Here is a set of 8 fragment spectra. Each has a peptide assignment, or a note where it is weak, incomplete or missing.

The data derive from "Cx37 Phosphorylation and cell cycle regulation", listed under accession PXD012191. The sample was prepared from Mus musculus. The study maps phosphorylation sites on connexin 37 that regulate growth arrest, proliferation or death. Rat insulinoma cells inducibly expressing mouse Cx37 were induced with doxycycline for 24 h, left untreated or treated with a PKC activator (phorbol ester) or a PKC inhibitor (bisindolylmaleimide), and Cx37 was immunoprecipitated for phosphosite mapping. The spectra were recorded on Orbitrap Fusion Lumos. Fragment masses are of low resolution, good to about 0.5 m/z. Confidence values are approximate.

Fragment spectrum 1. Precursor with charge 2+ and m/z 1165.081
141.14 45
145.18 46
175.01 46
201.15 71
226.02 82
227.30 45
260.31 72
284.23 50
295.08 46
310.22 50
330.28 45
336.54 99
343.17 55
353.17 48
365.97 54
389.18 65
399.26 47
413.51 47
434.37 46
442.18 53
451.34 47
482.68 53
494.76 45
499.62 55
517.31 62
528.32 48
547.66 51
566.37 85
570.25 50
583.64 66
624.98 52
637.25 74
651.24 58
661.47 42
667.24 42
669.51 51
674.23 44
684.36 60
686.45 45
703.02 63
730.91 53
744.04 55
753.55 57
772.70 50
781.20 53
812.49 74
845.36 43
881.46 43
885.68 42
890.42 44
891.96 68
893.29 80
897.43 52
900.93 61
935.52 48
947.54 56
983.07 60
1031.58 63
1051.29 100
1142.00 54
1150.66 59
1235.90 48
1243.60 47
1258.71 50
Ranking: unassigned

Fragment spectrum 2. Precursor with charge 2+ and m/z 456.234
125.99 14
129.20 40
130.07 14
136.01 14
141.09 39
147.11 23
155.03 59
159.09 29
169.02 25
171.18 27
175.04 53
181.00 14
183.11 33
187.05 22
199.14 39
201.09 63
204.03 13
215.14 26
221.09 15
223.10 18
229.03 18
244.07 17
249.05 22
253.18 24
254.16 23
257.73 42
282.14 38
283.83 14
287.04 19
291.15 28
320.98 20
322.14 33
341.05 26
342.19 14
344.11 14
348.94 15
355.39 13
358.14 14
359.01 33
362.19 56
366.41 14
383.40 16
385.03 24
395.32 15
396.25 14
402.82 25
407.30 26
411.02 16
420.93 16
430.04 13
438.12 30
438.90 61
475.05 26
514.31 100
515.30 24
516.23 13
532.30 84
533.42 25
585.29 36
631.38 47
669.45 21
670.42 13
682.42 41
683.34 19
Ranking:
- LS(ph)VK(ac)GGTK	99%
Backbone bonds with an ion: 4 of 7
Peak assignments: 147.11: y(1), 183.11: b(2)-H3PO4, 253.18: a(2), 282.14: b(3)-H3PO4, 362.19: y(4), 407.30: prec-H3PO4^2, 532.30: y(5), 533.42: y(5) 13C, 631.38: y(6)

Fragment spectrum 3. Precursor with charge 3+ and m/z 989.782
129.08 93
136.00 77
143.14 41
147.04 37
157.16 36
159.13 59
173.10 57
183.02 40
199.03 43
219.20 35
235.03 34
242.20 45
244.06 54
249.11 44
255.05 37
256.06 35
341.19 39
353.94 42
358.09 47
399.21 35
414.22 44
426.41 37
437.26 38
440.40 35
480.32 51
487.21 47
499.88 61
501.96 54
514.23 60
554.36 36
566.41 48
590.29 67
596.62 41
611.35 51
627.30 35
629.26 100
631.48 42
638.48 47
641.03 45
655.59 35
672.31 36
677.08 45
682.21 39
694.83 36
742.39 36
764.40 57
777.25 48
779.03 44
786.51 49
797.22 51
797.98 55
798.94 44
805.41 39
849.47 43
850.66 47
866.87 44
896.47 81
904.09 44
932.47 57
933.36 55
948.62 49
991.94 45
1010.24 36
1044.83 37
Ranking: no confident match

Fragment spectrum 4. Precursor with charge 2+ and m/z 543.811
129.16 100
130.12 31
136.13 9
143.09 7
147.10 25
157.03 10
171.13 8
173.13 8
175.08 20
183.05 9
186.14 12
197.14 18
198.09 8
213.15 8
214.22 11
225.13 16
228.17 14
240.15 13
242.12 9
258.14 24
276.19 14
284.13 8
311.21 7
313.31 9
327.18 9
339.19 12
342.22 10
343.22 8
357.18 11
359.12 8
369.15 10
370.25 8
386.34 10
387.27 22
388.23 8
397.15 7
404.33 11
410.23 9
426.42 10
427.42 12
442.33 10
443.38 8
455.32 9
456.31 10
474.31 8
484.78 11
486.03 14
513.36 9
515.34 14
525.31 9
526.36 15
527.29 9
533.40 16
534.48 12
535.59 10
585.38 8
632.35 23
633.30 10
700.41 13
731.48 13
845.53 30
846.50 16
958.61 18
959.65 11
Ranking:
- (ac)-QGKVVEEKK	98%
Backbone bonds with an ion: 7 of 8
Peak assignments: 129.16: y(1)-H2O, 143.09: a(1), 147.10: y(1), 171.13: b(1), 228.17: b(2), 339.19: b(3)-NH3, 387.27: y(3)-NH3, 404.33: y(3), 455.32: b(4), 515.34: y(4)-H2O, 533.40: y(4), 632.35: y(5), 633.30: y(5) 13C, 731.48: y(6)

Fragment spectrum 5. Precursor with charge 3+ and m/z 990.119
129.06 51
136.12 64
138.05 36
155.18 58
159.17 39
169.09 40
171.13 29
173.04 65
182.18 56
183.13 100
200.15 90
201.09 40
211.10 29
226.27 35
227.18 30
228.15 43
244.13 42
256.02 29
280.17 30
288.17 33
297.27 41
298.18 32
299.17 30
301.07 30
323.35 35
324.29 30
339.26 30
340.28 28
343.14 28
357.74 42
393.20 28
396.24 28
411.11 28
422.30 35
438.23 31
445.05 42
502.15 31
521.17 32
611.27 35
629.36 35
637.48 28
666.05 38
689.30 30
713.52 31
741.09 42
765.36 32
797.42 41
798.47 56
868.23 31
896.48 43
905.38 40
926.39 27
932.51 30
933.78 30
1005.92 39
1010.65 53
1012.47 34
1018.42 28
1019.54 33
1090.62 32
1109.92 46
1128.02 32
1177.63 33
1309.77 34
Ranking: not identified

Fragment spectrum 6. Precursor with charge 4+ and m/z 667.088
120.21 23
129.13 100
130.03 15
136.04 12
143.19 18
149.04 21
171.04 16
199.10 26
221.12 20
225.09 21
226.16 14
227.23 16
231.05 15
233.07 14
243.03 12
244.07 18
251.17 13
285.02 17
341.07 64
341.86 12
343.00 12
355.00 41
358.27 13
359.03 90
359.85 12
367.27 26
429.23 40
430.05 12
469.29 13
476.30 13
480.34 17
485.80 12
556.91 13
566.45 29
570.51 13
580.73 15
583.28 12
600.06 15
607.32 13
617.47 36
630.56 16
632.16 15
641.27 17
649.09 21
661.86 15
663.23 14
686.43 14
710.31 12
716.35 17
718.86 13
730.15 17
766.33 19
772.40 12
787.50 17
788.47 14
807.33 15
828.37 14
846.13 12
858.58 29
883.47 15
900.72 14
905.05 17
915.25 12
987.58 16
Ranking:
- LKTEGNEQM(ox)KLENFEAAVHLYGK	99%
Backbone bonds with an ion: 9 of 22
Peak assignments: 120.21: imm F, 129.13: y(1)-H2O, 136.04: imm Y, 359.03: y(6)^2, 367.27: y(3), 480.34: y(4), 617.47: y(5), 716.35: y(6), 766.33: b(13)^2, 772.40: b(7), 787.50: y(7), 858.58: y(8), 883.47: y(15)^2 or b(8)-NH3, 987.58: y(9)

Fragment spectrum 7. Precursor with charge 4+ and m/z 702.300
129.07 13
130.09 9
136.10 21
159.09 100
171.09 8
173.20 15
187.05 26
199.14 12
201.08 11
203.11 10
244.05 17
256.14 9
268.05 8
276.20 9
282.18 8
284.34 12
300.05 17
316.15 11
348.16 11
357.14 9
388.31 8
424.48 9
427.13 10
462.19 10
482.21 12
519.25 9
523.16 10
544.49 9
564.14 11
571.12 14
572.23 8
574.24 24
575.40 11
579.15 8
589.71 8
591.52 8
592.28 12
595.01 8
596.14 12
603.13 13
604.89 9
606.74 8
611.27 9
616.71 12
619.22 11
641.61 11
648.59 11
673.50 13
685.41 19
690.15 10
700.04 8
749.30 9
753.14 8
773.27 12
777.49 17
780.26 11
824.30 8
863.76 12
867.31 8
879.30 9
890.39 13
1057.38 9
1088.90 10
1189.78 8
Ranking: unknown

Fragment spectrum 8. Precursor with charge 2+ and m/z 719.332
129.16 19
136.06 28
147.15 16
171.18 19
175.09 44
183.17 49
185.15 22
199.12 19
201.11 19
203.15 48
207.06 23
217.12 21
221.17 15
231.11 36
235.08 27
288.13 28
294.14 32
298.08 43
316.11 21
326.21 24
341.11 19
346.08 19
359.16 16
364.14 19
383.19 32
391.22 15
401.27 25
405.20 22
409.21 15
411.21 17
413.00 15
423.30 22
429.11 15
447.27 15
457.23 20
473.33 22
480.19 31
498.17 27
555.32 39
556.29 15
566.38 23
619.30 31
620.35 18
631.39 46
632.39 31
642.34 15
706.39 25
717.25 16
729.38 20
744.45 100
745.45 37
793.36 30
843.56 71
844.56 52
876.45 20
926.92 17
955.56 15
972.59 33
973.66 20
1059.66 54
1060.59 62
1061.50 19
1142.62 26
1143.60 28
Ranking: none found